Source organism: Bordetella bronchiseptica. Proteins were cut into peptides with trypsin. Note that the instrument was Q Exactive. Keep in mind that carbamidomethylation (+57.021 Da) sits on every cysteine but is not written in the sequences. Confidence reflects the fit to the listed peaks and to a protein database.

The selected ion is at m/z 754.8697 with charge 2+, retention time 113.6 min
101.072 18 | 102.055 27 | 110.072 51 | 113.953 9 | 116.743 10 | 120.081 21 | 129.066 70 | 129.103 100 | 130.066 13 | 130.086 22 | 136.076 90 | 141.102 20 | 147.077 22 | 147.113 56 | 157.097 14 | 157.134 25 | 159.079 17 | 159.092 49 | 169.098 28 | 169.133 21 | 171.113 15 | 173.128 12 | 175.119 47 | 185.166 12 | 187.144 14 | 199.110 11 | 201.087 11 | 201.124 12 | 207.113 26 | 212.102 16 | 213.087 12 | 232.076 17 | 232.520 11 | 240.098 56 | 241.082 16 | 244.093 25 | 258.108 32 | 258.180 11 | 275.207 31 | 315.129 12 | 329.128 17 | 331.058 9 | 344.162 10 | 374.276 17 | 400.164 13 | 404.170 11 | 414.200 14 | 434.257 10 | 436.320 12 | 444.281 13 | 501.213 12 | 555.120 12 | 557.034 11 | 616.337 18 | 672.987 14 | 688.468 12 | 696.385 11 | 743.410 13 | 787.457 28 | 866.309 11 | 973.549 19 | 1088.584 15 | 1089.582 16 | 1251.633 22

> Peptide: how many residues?
Residue count: 12.

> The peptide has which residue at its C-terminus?
That is lysine (K).

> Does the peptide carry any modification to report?
No, none.

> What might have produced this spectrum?
EQYDWAQDVVKK
Probability correct: 0.99

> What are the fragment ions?
101.072 -> Q immonium; 102.055 -> a1; 129.103 -> y1-H2O; 130.086 -> y1-NH3; 136.076 -> Y immonium; 147.113 -> y1; 159.092 -> W immonium; 240.098 -> b2-H2O; 241.082 -> b2-NH3; 258.108 -> b2; 258.180 -> y2-NH3; 275.207 -> y2; 315.129 -> int. AQD; 374.276 -> y3; 414.200 -> int. AQDV; 501.213 -> int. DWAQ; 787.457 -> y7; 973.549 -> y8; 1088.584 -> y9; 1089.582 -> y9 M+1; 1251.633 -> y10

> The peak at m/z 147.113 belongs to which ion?
The peak at m/z 147.113 is the ion y1, which here means the last residue (K), charge 1+.